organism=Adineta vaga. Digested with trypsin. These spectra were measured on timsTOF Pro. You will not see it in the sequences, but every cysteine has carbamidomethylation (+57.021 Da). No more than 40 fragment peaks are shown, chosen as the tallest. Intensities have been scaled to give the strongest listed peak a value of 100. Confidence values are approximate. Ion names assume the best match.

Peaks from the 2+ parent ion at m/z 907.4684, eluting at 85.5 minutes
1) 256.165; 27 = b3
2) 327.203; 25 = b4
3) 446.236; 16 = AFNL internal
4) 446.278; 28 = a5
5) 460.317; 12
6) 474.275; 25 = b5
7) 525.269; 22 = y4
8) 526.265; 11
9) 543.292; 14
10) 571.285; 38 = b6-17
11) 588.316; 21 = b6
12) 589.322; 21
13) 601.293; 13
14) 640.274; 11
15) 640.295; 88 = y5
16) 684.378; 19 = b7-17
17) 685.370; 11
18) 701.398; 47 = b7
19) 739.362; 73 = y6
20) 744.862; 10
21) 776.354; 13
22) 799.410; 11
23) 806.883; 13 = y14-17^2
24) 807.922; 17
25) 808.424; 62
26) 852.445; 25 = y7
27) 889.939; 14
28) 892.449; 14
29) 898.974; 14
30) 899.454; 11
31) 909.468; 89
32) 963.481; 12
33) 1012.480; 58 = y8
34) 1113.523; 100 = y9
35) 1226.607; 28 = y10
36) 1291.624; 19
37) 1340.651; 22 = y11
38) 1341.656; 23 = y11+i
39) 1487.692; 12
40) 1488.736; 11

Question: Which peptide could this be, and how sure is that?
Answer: ALAAFNLTCLVDNYTK, very strong, 99%